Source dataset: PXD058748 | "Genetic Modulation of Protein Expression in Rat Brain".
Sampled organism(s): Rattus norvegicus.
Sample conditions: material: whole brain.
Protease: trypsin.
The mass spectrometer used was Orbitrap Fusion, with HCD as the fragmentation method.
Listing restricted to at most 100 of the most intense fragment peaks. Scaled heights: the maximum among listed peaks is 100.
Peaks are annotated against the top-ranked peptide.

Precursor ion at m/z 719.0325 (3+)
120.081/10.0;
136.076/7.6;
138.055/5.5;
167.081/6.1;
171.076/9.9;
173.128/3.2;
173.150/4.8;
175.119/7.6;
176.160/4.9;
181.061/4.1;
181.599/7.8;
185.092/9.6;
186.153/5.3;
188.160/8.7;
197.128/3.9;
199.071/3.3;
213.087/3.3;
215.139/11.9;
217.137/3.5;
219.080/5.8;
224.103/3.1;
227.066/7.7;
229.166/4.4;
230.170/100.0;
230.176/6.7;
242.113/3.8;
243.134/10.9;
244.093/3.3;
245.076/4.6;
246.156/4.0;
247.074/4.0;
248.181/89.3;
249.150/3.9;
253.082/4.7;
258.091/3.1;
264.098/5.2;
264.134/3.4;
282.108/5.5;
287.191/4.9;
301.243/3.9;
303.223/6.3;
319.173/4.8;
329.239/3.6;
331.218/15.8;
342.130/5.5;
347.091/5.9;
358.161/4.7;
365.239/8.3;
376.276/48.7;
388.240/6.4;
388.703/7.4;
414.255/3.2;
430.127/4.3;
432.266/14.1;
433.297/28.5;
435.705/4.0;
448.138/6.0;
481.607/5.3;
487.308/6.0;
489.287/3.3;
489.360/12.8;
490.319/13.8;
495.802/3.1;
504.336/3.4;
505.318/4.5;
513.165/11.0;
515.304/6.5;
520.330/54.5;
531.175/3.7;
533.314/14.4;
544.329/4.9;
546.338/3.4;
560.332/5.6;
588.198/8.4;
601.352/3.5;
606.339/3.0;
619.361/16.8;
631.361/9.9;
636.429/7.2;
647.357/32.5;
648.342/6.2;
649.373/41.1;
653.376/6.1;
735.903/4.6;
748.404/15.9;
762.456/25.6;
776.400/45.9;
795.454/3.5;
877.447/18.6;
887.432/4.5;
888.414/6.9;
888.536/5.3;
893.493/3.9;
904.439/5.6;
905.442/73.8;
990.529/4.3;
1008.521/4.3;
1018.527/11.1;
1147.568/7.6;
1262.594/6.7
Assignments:
internal EL-CO: 215.14
internal DM-CO: 219.08
internal ED-H2O: 227.07
cleaved tag: 230.17
internal EL: 243.13
internal NE: 244.09
internal ED: 245.08
internal DM: 247.07
a1: 303.22
b1: 331.22
internal LED: 358.16
y1: 376.28
b2-H2O: 414.26
b2: 432.27
y2: 433.30
a3: 505.32
b3-H2O: 515.30
y3: 520.33
b3: 533.31
a4: 619.36
y4-H2O: 631.36
b4: 647.36
y4: 649.37
a5: 748.40
y5: 762.46
b5: 776.40
a6: 877.45
b6-H2O: 887.43
b6-NH3: 888.41
y6: 893.49
b6: 905.44
a7: 990.53
y7: 1008.52
b7: 1018.53
b8: 1147.57
b9: 1262.59
ID: [TMT6plex]-TTTNEELEDMLESGK[TMT6plex]
Match probability: 99%
Chemical formula: C84[13C]8H153N19[15N]2O35S; Theoretical neutral mass: 2154.0768 Da; Mass error: -0.5 ppm; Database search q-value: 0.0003; Protein match: Syntaxin-1B (Stx1b, P61265); Protein positions: 158-172; Neutral mass: 2154.076 Da; Order taken from the database: none